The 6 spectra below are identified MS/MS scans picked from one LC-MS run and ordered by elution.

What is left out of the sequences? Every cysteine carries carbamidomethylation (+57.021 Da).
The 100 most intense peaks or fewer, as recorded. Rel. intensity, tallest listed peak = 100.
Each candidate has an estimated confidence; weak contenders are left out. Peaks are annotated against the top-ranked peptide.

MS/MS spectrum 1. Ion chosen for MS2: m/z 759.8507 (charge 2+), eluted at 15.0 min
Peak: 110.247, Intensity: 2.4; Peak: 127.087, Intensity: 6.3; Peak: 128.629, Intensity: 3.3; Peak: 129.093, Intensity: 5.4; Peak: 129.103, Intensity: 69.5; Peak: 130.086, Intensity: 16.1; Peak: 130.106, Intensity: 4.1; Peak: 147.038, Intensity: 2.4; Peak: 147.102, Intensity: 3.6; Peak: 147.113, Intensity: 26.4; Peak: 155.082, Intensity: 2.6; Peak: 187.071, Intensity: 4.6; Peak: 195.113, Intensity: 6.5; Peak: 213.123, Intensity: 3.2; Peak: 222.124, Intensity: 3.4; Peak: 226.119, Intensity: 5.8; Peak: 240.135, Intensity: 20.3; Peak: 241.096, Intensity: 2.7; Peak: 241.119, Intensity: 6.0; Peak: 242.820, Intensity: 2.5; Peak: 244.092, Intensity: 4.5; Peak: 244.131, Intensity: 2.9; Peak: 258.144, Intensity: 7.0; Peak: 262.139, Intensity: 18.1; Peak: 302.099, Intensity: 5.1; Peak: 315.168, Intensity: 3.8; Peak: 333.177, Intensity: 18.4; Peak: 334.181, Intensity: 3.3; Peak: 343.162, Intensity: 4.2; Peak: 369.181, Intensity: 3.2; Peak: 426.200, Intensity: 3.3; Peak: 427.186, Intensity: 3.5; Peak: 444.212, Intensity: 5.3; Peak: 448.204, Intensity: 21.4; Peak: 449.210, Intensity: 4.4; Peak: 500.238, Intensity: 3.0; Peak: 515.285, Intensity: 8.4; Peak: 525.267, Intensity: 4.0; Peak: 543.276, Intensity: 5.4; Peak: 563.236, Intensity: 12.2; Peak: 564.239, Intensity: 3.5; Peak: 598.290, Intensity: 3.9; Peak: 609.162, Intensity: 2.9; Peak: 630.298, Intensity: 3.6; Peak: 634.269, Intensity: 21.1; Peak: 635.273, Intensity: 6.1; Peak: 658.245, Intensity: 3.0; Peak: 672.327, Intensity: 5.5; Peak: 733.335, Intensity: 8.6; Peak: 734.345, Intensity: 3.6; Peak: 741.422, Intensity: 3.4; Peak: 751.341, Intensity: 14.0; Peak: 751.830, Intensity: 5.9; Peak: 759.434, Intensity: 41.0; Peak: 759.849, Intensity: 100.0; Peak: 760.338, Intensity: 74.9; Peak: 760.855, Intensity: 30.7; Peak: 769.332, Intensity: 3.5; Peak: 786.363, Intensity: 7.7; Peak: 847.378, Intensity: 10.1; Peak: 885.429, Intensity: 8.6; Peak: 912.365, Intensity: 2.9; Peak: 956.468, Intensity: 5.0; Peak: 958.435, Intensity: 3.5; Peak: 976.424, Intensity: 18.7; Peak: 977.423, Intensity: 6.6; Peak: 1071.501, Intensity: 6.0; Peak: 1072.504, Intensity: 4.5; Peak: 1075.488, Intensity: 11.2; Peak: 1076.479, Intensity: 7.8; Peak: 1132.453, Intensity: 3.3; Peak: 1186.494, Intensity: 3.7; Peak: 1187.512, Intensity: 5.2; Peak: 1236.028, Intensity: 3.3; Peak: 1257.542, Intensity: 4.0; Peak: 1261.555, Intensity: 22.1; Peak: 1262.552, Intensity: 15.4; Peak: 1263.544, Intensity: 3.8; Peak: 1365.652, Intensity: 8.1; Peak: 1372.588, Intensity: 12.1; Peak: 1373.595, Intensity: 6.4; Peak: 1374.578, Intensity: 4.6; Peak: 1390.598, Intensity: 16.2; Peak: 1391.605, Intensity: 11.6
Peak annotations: [(147.113, "y1"), (262.139, "y2"), (333.177, "y3"), (448.204, "y4"), (563.236, "y5"), (634.269, "y6"), (733.335, "y7"), (847.378, "y8"), (976.424, "y9"), (1075.488, "y10"), (1261.555, "y12"), (1390.598, "y13"), (258.144, "b2"), (315.168, "b3"), (444.212, "b4"), (543.276, "b5"), (672.327, "b6"), (786.363, "b7"), (885.429, "b8"), (956.468, "b9"), (1071.501, "b10"), (1372.588, "b13"), (129.103, "y1-H2O"), (130.086, "y1-NH3"), (244.131, "y2-H2O"), (1187.512, "y11-NH3"), (240.135, "b2-H2O"), (241.119, "b2-NH3"), (426.200, "b4-H2O"), (427.186, "b4-NH3"), (525.267, "b5-H2O"), (769.332, "b7-NH3"), (515.285, "a5"), (751.341, "precursor-NH3++"), (759.849, "precursor++"), (187.071, "int. EG"), (244.092, "int. EN"), (302.099, "int. ADD"), (343.162, "int. VEN"), (130.106, "y1-H2O 13C"), (334.181, "y3 13C"), (449.210, "y4 13C"), (564.239, "y5 13C"), (635.273, "y6 13C"), (734.345, "y7 13C"), (977.423, "y9 13C"), (1072.504, "b10 13C"), (1262.552, "y12 13C"), (1373.595, "b13 13C"), (1391.605, "y13 13C")]
Possible identities: {"KEGEVENVADDADK": "high"}
PTMs: none
Measured neutral mass: 1517.687 Da

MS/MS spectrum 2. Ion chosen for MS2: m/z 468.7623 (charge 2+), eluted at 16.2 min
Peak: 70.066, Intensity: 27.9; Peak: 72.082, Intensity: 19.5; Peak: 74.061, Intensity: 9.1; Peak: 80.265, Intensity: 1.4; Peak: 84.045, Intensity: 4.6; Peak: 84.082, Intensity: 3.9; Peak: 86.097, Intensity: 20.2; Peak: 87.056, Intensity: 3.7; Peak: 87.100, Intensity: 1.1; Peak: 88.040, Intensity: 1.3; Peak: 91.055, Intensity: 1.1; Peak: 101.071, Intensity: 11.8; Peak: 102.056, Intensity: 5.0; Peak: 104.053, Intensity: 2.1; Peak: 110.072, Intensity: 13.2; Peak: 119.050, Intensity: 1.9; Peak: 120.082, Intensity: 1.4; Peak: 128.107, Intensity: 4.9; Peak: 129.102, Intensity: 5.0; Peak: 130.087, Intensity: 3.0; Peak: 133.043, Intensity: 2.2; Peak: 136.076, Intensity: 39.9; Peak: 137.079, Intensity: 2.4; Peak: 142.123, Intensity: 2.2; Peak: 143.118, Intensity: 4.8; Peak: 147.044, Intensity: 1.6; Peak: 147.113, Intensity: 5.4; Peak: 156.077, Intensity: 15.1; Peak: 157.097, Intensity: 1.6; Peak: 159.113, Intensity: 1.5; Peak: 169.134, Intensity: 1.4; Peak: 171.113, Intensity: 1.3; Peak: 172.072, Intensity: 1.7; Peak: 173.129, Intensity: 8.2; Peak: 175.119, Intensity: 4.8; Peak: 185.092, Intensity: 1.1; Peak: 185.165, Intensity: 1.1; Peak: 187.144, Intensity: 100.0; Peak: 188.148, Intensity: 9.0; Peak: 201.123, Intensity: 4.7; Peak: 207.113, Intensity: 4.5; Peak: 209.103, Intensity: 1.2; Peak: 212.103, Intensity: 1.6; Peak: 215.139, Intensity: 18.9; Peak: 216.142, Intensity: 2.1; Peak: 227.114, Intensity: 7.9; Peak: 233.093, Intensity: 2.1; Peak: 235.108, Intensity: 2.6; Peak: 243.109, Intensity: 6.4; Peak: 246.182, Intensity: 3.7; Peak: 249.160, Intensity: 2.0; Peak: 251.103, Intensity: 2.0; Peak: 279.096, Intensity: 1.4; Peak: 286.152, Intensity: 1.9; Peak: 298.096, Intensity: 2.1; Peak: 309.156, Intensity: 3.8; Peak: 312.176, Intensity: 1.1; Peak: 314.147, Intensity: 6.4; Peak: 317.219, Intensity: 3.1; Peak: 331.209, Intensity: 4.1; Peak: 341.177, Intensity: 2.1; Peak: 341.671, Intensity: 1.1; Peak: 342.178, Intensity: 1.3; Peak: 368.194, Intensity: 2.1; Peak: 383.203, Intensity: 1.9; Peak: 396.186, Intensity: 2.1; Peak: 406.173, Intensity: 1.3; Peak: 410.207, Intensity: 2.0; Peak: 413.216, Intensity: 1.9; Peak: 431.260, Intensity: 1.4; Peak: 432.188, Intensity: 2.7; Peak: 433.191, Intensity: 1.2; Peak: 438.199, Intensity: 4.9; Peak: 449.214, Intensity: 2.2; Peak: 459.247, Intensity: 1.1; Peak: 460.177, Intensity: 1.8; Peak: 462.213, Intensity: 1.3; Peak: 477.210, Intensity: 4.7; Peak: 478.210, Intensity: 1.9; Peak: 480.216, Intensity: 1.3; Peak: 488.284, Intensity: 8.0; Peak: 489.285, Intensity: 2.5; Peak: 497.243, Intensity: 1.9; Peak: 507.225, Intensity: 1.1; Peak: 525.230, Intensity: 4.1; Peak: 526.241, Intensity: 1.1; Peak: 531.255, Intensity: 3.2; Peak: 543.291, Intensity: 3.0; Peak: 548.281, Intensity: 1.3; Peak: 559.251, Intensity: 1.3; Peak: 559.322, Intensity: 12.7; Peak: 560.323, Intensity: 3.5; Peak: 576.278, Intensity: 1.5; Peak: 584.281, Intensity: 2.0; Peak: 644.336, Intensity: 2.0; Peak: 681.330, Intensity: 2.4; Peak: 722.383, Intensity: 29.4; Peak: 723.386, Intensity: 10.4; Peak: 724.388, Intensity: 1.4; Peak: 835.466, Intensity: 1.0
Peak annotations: [(147.113, "y1"), (246.182, "y2"), (317.219, "y3"), (431.260, "y4"), (488.284, "y5"), (559.322, "y6"), (722.383, "y7"), (835.466, "y8"), (215.139, "b2"), (129.102, "y1-H2O"), (130.087, "y1-NH3"), (74.061, "a1"), (187.144, "a2"), (143.118, "int. AV-CO"), (171.113, "int. AV"), (172.072, "int. GN"), (207.113, "int. YA-CO"), (235.108, "int. YA"), (243.109, "int. AGN"), (314.147, "int. AGNA"), (342.178, "int. GNAV"), (406.173, "int. YAGN"), (72.082, "immonium V"), (84.082, "immonium K-NH3"), (86.097, "immonium L/I"), (87.056, "immonium N"), (136.076, "immonium Y"), (87.100, "immonium L/I 13C"), (137.079, "immonium Y 13C"), (188.148, "a2 13C"), (216.142, "b2 13C"), (489.285, "y5 13C"), (560.323, "y6 13C"), (723.386, "y7 13C"), (724.388, "y7 13C2")]
Possible identities: {"TLYAGNAVK": "high"}
PTMs: none
Measured neutral mass: 935.510 Da

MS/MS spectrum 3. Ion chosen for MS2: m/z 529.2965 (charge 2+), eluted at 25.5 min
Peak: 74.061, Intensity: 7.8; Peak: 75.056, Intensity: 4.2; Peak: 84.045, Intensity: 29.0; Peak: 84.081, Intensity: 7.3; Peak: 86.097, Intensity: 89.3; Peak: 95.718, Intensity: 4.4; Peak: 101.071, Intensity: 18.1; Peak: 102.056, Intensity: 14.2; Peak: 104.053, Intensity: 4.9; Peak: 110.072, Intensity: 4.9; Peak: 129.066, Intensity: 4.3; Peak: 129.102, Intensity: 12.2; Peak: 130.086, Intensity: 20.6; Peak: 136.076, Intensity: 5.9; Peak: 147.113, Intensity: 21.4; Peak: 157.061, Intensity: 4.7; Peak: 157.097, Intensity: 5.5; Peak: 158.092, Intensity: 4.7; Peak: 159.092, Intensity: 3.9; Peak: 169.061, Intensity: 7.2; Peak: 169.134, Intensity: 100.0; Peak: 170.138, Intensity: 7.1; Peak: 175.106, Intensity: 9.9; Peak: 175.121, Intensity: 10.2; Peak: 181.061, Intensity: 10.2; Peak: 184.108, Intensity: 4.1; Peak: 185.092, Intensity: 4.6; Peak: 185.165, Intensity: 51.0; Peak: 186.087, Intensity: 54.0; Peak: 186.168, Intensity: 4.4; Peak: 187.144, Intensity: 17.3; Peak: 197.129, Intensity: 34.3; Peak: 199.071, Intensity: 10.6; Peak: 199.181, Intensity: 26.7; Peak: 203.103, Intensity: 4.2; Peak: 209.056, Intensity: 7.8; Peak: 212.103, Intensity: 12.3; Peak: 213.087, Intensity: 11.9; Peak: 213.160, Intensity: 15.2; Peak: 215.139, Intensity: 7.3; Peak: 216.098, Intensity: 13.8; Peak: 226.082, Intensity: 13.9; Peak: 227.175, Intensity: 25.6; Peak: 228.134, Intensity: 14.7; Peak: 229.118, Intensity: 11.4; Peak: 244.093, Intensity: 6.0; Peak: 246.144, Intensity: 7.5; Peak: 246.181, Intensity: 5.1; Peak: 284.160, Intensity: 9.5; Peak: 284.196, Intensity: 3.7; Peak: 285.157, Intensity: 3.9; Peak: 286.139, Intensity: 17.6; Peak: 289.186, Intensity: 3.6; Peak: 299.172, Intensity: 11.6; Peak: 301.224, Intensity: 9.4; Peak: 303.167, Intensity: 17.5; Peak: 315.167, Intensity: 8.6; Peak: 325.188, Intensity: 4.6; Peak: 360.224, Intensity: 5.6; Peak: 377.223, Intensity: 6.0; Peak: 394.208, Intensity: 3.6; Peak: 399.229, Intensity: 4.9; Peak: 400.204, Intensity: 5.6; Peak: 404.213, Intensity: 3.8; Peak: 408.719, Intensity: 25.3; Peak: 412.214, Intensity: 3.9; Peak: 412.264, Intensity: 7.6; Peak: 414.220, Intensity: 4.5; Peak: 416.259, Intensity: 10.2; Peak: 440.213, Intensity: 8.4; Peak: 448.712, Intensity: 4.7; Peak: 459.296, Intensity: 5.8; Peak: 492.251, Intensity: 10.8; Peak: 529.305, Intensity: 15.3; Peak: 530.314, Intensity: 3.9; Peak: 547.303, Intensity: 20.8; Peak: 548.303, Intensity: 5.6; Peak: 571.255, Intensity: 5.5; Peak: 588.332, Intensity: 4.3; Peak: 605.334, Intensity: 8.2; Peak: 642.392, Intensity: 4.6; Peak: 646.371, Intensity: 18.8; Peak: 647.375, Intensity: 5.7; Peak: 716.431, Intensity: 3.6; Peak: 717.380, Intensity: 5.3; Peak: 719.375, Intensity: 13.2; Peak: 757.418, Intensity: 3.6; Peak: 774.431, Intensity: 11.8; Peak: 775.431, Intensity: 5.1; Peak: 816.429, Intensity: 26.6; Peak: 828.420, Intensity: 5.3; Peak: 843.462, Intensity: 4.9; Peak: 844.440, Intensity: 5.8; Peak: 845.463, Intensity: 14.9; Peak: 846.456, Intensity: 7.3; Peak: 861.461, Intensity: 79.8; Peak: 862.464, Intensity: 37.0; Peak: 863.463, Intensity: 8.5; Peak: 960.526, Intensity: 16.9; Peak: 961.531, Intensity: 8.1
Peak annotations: [(175.121, "y1"), (416.259, "y4"), (547.303, "y5"), (646.371, "y6"), (774.431, "y7"), (861.461, "y8"), (960.526, "y9"), (197.129, "b2"), (284.160, "b3"), (158.092, "y1-NH3"), (844.440, "y8-NH3"), (394.208, "b4-H2O"), (169.134, "a2"), (315.167, "int. VSQ"), (84.045, "immonium Q-NH3"), (86.097, "immonium L/I"), (101.071, "immonium Q"), (104.053, "immonium M"), (170.138, "a2 13C"), (548.303, "y5 13C"), (647.375, "y6 13C"), (775.431, "y7 13C"), (862.464, "y8 13C"), (863.463, "y8 13C2"), (961.531, "y9 13C")]
Possible identities: {"PVSQVMIGAR": "fairly high", "IVQEALDAAK": "very low"}
More than one sequence is compatible with the scan.
PTMs: none
Measured neutral mass: 1056.578 Da
Further peaks fit a co-eluting peptide: ENPNIDMVK [z=2] - y1 147.113, b2 244.093, y2 246.181, y3 377.223, y4 492.251, y5 605.334, y6 719.375, y7 816.429

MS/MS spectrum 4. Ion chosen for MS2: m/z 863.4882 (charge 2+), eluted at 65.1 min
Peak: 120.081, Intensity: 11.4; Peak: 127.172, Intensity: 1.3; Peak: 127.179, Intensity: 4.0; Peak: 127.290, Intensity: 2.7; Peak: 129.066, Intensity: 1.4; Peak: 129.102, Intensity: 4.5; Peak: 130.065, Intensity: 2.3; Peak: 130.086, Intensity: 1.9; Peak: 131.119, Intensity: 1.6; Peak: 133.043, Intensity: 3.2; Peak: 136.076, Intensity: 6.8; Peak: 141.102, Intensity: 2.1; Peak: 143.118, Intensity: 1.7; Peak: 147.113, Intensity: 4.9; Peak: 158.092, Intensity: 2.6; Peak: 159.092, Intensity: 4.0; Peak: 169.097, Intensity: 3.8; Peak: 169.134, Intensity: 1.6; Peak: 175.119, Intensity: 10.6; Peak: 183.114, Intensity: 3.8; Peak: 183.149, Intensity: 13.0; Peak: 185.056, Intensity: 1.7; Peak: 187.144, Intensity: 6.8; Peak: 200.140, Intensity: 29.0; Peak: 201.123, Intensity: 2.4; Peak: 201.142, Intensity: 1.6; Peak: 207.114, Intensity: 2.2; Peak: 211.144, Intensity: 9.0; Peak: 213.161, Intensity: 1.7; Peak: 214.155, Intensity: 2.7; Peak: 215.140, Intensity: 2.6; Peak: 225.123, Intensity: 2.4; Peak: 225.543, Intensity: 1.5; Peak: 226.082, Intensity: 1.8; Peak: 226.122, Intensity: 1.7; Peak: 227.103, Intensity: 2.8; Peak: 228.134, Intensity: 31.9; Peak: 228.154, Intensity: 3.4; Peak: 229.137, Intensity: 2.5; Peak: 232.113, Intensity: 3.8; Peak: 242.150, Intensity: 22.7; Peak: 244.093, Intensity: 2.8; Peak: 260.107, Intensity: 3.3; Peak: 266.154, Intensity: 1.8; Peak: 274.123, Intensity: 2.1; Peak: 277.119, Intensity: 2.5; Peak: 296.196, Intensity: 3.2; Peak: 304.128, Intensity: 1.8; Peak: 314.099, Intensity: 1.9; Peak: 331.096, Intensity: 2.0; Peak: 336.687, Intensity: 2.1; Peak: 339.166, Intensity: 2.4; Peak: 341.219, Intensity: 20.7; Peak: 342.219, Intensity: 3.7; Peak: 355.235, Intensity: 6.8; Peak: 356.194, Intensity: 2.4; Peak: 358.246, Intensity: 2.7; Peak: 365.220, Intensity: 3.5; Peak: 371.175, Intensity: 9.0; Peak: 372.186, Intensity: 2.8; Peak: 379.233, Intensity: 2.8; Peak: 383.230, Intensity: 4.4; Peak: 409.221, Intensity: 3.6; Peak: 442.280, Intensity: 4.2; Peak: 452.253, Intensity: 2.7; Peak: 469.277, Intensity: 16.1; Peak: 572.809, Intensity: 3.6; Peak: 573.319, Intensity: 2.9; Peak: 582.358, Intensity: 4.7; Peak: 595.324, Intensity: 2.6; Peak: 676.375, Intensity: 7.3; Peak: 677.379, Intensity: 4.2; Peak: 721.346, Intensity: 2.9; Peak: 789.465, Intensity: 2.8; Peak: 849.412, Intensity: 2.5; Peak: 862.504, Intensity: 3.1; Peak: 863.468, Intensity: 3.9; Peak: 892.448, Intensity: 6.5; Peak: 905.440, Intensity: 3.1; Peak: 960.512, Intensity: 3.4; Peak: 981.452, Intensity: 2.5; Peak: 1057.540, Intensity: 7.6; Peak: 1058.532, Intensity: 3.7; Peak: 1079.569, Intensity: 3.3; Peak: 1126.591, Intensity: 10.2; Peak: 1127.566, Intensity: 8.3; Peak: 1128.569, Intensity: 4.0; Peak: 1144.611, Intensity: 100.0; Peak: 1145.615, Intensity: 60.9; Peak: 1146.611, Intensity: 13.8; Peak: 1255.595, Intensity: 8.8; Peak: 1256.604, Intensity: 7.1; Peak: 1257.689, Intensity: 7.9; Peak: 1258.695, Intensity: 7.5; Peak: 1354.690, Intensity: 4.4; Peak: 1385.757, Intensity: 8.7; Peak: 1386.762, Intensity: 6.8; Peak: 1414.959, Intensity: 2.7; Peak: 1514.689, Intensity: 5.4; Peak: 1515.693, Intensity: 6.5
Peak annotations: [(175.119, "y1"), (409.221, "y3"), (789.465, "y7"), (452.253, "y8++"), (1144.611, "y11"), (572.809, "y11++"), (1257.689, "y12"), (1385.757, "y13"), (228.134, "b2"), (341.219, "b3"), (469.277, "b4"), (582.358, "b5"), (158.092, "y1-NH3"), (1126.591, "y11-H2O"), (200.140, "a2"), (183.114, "int. IS-H2O"), (183.149, "int. IP-CO"), (201.123, "int. IS"), (211.144, "int. IP"), (214.155, "int. IQ-CO"), (242.150, "int. IQ"), (355.235, "int. IIQ"), (120.081, "immonium F"), (201.142, "a2 13C"), (229.137, "b2 13C"), (342.219, "b3 13C"), (1145.615, "y11 13C"), (1146.611, "y11 13C2"), (1258.695, "y12 13C"), (1386.762, "y13 13C")]
Possible identities: {"NIIQIPSGNGPIISFR": "high"}
PTMs: none
Measured neutral mass: 1724.962 Da

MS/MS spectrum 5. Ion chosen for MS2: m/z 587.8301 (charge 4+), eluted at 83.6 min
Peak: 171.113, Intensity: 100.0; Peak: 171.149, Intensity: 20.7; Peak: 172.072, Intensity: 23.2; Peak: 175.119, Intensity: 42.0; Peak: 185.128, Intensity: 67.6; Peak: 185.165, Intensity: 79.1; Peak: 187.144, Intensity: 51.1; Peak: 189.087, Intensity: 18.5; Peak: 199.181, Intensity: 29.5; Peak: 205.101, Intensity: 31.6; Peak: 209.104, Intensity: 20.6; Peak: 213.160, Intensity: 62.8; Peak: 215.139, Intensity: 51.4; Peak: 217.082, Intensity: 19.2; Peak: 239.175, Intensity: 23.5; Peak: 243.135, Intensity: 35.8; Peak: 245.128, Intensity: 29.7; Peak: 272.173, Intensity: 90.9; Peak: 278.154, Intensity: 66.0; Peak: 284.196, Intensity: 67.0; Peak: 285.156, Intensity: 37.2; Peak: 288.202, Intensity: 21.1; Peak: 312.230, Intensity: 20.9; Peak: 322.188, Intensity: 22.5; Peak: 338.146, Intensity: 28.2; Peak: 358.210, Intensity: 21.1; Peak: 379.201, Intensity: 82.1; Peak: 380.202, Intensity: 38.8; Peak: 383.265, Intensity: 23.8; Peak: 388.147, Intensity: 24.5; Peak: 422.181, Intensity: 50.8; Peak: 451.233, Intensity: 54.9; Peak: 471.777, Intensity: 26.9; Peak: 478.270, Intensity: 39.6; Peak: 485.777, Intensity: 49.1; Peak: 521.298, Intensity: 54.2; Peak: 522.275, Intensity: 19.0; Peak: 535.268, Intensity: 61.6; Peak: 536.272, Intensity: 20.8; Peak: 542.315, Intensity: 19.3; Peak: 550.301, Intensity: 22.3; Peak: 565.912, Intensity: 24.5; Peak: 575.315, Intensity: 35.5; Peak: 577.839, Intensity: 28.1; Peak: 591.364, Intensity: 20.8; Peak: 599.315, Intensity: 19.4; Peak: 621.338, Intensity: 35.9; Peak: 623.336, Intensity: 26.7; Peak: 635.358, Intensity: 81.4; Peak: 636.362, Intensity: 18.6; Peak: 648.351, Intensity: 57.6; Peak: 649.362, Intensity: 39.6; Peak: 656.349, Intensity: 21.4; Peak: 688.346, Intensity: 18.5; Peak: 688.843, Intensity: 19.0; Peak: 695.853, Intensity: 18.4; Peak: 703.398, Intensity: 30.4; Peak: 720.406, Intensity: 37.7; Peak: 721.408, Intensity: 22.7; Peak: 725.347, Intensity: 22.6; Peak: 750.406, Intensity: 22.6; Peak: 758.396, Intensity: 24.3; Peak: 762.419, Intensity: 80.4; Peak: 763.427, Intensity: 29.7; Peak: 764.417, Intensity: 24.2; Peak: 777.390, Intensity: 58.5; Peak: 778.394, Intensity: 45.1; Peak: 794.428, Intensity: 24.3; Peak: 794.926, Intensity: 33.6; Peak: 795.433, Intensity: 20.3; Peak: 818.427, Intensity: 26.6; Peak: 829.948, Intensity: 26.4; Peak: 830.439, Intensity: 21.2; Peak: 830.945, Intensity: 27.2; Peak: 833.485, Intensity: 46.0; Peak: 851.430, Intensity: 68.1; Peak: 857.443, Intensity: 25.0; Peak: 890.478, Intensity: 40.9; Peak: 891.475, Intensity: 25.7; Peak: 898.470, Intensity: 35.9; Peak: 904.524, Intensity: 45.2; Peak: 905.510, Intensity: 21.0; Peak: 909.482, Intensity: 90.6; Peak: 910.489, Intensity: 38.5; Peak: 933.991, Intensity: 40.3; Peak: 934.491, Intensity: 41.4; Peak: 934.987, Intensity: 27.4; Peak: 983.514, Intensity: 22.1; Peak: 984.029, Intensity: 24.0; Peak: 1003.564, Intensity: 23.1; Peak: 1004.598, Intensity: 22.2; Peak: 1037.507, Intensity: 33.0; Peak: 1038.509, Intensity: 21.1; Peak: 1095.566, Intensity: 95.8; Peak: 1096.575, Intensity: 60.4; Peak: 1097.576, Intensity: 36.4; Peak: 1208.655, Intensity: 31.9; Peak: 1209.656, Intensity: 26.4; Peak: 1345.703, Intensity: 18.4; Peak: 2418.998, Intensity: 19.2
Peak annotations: [(278.154, "y2"), (379.201, "y3"), (478.270, "y4"), (762.419, "y7"), (909.482, "y8"), (1095.566, "y9"), (1208.655, "y10"), (1345.703, "y11"), (829.948, "y14++"), (898.470, "y15++"), (599.315, "y15+++"), (933.991, "y16++"), (983.514, "y17++"), (750.406, "y20+++"), (171.113, "b2"), (284.196, "b3"), (383.265, "b4"), (720.406, "b13++"), (285.156, "int. GNL"), (312.230, "int. LVV"), (322.188, "int. LAH"), (338.146, "int. AHE"), (451.233, "int. AHEL"), (380.202, "y3 13C"), (763.427, "y7 13C"), (910.489, "y8 13C"), (934.491, "y16++ 13C"), (934.987, "y16++ 13C2"), (1096.575, "y9 13C"), (1097.576, "y9 13C2"), (1209.656, "y10 13C")]
Possible identities: {"VALVVAHELAHLWFGNLVTMK": "high"}
PTMs: none
Measured neutral mass: 2347.291 Da

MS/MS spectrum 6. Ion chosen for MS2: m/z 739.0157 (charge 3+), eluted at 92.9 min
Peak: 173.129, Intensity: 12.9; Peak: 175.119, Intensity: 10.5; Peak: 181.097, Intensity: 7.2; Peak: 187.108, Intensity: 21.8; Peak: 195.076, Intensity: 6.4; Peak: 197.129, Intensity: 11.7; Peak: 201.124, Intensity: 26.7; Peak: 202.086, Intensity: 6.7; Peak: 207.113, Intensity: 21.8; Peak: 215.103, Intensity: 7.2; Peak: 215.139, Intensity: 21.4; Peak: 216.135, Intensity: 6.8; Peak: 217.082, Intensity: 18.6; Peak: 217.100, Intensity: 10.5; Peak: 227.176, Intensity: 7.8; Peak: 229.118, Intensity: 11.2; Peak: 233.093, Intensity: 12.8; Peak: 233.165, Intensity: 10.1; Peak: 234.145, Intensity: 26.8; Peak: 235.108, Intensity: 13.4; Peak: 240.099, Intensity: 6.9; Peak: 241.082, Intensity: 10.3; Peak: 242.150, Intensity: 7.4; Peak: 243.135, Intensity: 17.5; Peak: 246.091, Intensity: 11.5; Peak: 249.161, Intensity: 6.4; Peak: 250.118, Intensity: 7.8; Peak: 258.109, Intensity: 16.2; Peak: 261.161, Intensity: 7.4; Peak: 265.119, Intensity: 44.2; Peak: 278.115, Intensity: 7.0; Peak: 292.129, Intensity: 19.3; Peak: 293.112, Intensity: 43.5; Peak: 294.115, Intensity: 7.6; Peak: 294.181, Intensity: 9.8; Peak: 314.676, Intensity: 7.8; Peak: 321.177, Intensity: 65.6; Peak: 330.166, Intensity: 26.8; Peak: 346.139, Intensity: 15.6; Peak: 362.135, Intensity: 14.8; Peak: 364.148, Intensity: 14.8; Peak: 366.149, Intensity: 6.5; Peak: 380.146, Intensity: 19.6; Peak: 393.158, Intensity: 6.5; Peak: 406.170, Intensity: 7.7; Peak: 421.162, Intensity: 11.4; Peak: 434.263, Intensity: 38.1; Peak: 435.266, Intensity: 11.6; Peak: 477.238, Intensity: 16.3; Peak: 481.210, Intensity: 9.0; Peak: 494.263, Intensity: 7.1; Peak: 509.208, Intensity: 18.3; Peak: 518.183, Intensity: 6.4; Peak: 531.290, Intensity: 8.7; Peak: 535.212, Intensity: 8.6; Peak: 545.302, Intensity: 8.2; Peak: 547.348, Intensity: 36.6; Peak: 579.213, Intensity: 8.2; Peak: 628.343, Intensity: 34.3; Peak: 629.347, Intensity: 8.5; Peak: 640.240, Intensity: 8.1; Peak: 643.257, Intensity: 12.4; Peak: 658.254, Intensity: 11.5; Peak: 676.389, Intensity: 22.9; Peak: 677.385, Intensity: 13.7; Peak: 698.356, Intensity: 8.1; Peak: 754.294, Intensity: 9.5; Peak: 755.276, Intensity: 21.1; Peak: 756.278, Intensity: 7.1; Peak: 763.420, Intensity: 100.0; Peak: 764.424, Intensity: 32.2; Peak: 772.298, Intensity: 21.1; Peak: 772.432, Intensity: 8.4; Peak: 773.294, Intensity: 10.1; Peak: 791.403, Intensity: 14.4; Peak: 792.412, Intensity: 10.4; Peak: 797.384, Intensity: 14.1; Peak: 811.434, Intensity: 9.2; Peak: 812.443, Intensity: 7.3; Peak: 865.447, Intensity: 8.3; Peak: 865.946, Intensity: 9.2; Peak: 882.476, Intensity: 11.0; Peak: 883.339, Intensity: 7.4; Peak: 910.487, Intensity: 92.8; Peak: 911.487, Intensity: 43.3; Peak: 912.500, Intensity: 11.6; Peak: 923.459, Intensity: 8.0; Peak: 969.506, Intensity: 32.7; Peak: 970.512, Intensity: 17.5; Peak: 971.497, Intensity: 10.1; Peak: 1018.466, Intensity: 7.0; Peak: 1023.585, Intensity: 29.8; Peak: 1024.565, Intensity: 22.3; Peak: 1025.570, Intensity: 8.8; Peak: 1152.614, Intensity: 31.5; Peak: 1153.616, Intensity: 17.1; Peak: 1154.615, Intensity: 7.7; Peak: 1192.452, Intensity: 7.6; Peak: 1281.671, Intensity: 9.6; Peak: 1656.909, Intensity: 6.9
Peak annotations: [(234.145, "y2"), (321.177, "y3"), (434.263, "y4"), (547.348, "y5"), (676.389, "y6"), (763.420, "y7"), (910.487, "y8"), (1152.614, "y10"), (293.112, "b2"), (380.146, "b3"), (658.254, "b5"), (772.298, "b6"), (1192.452, "b9"), (216.135, "y2-H2O"), (362.135, "b3-H2O"), (509.208, "b4-H2O"), (640.240, "b5-H2O"), (754.294, "b6-H2O"), (755.276, "b6-NH3"), (265.119, "a2"), (173.129, "int. LS-CO"), (201.124, "int. LS"), (207.113, "int. SF-CO"), (215.139, "int. EL-CO"), (217.082, "int. ES"), (227.176, "int. LL"), (233.165, "int. LF-CO"), (235.108, "int. SF"), (240.099, "int. QE-H2O"), (243.135, "int. EL"), (246.091, "int. MN"), (250.118, "int. NY-CO"), (258.109, "int. QE"), (261.161, "int. LF"), (278.115, "int. NY"), (292.129, "int. YQ"), (330.166, "int. SEL"), (346.139, "int. ESF-H2O"), (364.148, "int. ESF"), (366.149, "int. SFM"), (393.158, "int. FMN"), (406.170, "int. NYQ"), (477.238, "int. ELFS"), (535.212, "int. NYQE"), (294.115, "b2 13C"), (435.266, "y4 13C"), (756.278, "b6-NH3 13C"), (764.424, "y7 13C"), (911.487, "y8 13C"), (1153.616, "y10 13C"), (1154.615, "y10 13C2")]
Possible identities: {"YESFMNYQELFSELLSSK": "high"}
PTMs: none
Measured neutral mass: 2214.025 Da

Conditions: The digest was prepared with trypsin. MS2 fragmentation method: HCD.